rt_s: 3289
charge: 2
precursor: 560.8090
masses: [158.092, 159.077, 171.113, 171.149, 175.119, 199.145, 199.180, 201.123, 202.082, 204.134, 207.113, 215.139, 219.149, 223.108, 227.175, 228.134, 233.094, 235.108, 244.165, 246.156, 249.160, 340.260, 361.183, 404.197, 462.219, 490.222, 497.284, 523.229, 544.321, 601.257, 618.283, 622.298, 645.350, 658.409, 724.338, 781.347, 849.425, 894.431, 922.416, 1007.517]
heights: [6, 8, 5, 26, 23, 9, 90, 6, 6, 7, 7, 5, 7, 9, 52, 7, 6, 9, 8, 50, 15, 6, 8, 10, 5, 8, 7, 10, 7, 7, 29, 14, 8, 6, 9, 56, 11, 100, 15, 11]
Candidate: IILYQEDAR (confident)
Modifications: none | Elemental formula: C50H81N13O16 | Matched intensity: 65% | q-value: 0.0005 | Residues whose order the peaks leave open: none
Peak annotations:
ion	m/z
y7	894.431
a2	199.180
y6	781.347
b2	227.175
y2	246.156
y5	618.283
y1	175.119
y8	1007.517
y4	490.222
y3	361.183
y5-NH3	601.257
y1-NH3	158.092
b3	340.260

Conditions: enzyme=trypsin. Which instrument? Q Exactive.